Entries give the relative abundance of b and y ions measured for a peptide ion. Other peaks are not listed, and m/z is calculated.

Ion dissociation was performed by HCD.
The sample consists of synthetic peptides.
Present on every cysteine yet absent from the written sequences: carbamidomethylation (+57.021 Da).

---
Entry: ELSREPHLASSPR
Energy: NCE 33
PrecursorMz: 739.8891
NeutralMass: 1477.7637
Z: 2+
mz: [175.119, 243.134, 272.172, 359.204, 384.212, 425.214, 432.738, 446.236, 481.756, 486.267, 517.273, 560.791, 575.310, 615.310, 618.826, 630.357, 675.368, 712.362, 767.416, 849.421, 864.469, 962.505, 993.511, 1033.542, 1120.575, 1207.607, 1304.659]
intensity: [24, 12, 24, 12, 6, 26, 15, 18, 12, 29, 50, 6, 9, 44, 9, 21, 68, 3, 9, 15, 100, 9, 26, 9, 6, 12, 6]
ion: ["y1", "b2", "y2", "y3", "y7++", "b7++", "y8++", "y4", "b8++", "b4", "y5", "b10++", "y10++", "b5", "y11++", "y6", "y12++", "b6", "y7", "b7", "y8", "b8", "y9", "b9", "b10", "b11", "b12"]

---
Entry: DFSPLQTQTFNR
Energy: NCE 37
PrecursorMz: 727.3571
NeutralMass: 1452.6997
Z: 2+
mz: [175.119, 263.103, 289.162, 350.135, 436.230, 447.187, 537.278, 552.793, 596.309, 665.337, 688.330, 766.384, 894.443, 1007.527, 1104.580, 1191.612]
intensity: [22, 46, 15, 8, 18, 3, 35, 6, 4, 32, 1, 100, 96, 41, 75, 16]
ion: ["y1", "b2", "y2", "b3", "y3", "b4", "y4", "y9++", "y10++", "y5", "b6", "y6", "y7", "y8", "y9", "y10"]

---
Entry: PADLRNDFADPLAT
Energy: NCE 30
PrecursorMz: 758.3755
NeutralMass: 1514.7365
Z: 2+
mz: [120.066, 169.097, 191.103, 284.124, 304.187, 391.693, 397.208, 401.239, 465.227, 500.746, 516.266, 553.309, 558.259, 606.786, 663.328, 667.352, 698.846, 782.379, 929.448, 1000.485, 1115.512, 1212.564, 1232.627, 1325.648, 1347.654]
intensity: [7, 5, 10, 9, 1, 5, 8, 26, 6, 13, 2, 3, 100, 40, 11, 1, 6, 10, 7, 17, 90, 2, 1, 7, 1]
ion: ["y1", "b2", "y2", "b3", "y3", "b7++", "b4", "y4", "b8++", "b9++", "y5", "b5", "b10++", "b11++", "b12++", "b6", "b13++", "b7", "b8", "b9", "b10", "b11", "y11", "b12", "y12"]

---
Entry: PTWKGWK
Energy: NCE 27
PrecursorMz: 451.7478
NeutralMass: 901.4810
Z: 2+
mz: [147.113, 199.108, 333.192, 352.698, 378.695, 385.187, 390.214, 403.221, 513.282, 518.309, 570.303, 704.388, 756.383, 805.436]
intensity: [21, 36, 5, 3, 4, 4, 33, 17, 7, 21, 5, 86, 13, 100]
ion: ["y1", "b2", "y2", "y5++", "b6++", "b3", "y3", "y6++", "b4", "y4", "b5", "y5", "b6", "y6"]

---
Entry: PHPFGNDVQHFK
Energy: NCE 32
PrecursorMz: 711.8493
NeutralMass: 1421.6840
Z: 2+
mz: [147.113, 235.119, 294.181, 431.240, 559.299, 594.793, 658.367, 663.323, 773.394, 944.458, 992.458, 1091.527, 1188.580]
intensity: [8, 100, 5, 7, 3, 10, 5, 5, 3, 10, 5, 6, 72]
ion: ["y1", "b2", "y2", "y3", "y4", "y10++", "y5", "y11++", "y6", "y8", "b9", "y9", "y10"]

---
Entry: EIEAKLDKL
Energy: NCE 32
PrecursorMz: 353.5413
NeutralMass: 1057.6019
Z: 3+
mz: [132.102, 243.134, 260.197, 308.705, 342.700, 344.224, 375.224, 408.745, 488.308, 616.403, 687.440, 816.483]
intensity: [100, 11, 88, 35, 15, 31, 85, 8, 94, 32, 20, 9]
ion: ["y1", "b2", "y2", "y5++", "b6++", "y6++", "y3", "y7++", "y4", "y5", "y6", "y7"]

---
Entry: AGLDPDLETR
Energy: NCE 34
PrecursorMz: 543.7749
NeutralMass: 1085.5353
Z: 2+
mz: [129.066, 175.119, 242.150, 276.167, 357.177, 365.690, 405.209, 423.204, 518.293, 633.320, 730.373, 845.400, 958.484, 1015.505]
intensity: [5, 4, 10, 14, 10, 23, 5, 3, 27, 13, 100, 19, 1, 2]
ion: ["b2", "y1", "b3", "y2", "b4", "y6++", "y3", "y7++", "y4", "y5", "y6", "y7", "y8", "y9"]

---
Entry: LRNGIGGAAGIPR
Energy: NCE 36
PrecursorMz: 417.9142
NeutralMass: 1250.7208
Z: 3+
mz: [175.119, 221.132, 270.192, 272.172, 384.235, 385.256, 441.257, 442.277, 513.314, 554.341, 584.352, 611.362, 641.373, 668.384, 698.394, 739.421, 867.480]
intensity: [32, 2, 6, 56, 4, 9, 30, 100, 65, 7, 8, 7, 10, 35, 22, 14, 2]
ion: ["y1", "b4++", "b2", "y2", "b3", "y3", "b4", "y4", "y5", "b5", "y6", "b6", "y7", "b7", "y8", "b8", "b10"]

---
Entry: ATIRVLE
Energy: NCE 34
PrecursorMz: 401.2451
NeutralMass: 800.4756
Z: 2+
mz: [148.060, 173.092, 221.642, 261.145, 442.277, 516.314, 541.346, 629.398, 654.430, 730.446]
intensity: [36, 14, 5, 9, 39, 35, 26, 100, 11, 37]
ion: ["y1", "b2", "b4++", "y2", "b4", "y4", "b5", "y5", "b6", "y6"]